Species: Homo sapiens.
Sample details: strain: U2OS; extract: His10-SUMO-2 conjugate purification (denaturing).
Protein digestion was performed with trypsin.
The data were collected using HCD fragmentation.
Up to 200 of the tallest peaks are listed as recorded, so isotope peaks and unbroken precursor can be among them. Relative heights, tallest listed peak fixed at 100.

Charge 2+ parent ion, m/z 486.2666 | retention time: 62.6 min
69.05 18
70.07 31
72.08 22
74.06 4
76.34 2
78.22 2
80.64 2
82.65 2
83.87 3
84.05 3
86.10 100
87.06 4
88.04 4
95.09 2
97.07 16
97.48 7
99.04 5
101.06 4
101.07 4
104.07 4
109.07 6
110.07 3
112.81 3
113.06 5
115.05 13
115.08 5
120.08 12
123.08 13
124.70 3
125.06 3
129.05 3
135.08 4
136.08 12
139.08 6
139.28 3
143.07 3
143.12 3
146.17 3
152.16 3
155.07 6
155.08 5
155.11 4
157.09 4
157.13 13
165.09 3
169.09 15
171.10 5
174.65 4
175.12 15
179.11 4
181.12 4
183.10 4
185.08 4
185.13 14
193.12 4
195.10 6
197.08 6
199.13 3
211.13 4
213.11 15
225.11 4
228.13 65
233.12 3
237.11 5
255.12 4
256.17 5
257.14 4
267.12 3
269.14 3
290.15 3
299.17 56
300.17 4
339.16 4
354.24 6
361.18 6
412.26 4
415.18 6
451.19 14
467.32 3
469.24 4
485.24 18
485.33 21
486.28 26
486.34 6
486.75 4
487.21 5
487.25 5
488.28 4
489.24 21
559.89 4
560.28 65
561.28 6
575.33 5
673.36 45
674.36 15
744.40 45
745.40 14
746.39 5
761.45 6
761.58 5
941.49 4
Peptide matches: {"(+43.01)-ALALAQADR": "99%"}
Formula: C40H70N14O14
Theoretical neutral mass: 970.5196 Da
Cleavages seen: 8 of 8
Organism: Homo sapiens
Neutral mass: 970.519 Da
What each peak is: 84.05: Imm-Q-NH3, 86.10: Imm-L/I, 87.06: a1, 88.04: Imm-D, 101.07: Imm-Q, 115.05: b1, 157.13: internal-LA-CO, 175.12: y1, 185.13: internal-LA, 228.13: b2, 256.17: internal-ALA, 290.15: y2, 299.17: b3, 300.17: b3 M+1, 361.18: y3, 412.26: b4, 489.24: y4, 560.28: y5, 561.28: y5 M+1, 673.36: y6, 674.36: y6 M+1, 744.40: y7